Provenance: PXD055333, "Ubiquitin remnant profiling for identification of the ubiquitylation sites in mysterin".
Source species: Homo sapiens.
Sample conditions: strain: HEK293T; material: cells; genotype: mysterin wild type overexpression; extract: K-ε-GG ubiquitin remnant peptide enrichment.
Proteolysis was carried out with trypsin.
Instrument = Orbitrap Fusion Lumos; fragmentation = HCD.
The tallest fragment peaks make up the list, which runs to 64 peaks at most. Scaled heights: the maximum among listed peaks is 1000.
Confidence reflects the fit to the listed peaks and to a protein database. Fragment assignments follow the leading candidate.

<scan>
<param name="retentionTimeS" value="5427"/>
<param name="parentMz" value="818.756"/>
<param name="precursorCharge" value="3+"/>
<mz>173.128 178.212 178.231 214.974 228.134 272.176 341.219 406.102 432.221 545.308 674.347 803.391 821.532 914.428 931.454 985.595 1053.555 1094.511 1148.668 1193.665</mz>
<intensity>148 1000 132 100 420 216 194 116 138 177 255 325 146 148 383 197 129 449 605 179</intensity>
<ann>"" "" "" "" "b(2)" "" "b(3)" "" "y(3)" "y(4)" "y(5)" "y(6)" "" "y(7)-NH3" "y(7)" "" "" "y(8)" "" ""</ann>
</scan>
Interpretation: LNILK[GG]ESLTSFYQEEIQER - probable, 90%
Modifications: a diglycine remnant of ubiquitin on K5 | Chemical formula: C108H172N28O37 | Monoisotopic mass: 2453.2438 Da | Matched intensity: 46% | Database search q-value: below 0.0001 | Organism: Homo sapiens | Order taken from the database: L1-N2, L4-F11, Q17-R19